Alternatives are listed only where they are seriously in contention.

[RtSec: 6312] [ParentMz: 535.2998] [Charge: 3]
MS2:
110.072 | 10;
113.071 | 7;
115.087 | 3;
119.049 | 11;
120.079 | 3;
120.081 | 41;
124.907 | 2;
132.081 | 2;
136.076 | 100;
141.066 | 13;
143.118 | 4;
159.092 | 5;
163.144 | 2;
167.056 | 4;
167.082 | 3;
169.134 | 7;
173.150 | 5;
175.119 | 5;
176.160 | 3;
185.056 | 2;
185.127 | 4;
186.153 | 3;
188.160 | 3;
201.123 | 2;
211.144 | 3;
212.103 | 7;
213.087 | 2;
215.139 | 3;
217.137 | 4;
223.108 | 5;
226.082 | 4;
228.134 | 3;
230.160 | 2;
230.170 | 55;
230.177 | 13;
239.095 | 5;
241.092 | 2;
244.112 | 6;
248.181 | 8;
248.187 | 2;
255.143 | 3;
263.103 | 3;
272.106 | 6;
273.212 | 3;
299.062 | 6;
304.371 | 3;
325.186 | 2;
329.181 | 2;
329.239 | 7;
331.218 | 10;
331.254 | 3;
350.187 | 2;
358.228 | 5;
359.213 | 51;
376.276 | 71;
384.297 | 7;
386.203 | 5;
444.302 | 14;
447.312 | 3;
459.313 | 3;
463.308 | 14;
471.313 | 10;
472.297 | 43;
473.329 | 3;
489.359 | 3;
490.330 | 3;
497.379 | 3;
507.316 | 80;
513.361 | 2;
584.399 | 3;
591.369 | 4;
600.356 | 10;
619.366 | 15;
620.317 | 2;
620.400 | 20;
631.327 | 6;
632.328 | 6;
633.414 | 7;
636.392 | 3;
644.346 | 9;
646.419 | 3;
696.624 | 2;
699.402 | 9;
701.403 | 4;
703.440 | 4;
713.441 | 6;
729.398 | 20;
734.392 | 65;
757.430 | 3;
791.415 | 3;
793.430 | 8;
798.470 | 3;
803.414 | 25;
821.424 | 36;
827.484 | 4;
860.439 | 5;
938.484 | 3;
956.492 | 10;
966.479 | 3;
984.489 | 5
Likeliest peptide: (+229.16)-EIFDSYIMK(+229.16) (99%)
Modified residues: a TMT 6/10/11-plex tag on the N-terminus and a TMT 6/10/11-plex tag on K9; Elemental formula: C69[13C]8H120N12[15N]2O20S; Calculated mass: 1602.8733 Da; Mass error: +2.7 ppm; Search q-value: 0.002; Source protein: Beta-adrenergic receptor kinase 1 (GRK2, P25098); Species: Homo sapiens; Precursor neutral mass: 1602.878 Da; Order not fixed by the main ion series: none
Interpreted peaks:
| m/z | ion |
|---|---|
| 120.081 | immonium F |
| 136.076 | immonium Y |
| 230.170 | intact tag |
| 263.103 | int FD |
| 329.181 | y6³⁺ |
| 331.218 | a1 |
| 359.213 | b1 |
| 376.276 | y1 |
| 444.302 | a2 |
| 472.297 | b2 |
| 507.316 | y2 |
| 591.369 | a3 |
| 619.366 | b3 |
| 620.400 | y3 |
| 734.392 | b4 |
| 793.430 | a5 |
| 803.414 | b5-H2O |
| 821.424 | b5 |
| 956.492 | a6 |
| 966.479 | b6-H2O |
| 984.489 | b6 |

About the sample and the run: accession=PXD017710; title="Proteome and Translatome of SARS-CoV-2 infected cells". Sample species: Homo sapiens. The sample: run type: fraction series; material: cells; fraction: 5. The enzyme used for digestion was trypsin. Acquisition details: instrument Q Exactive HF, fragmentation HCD.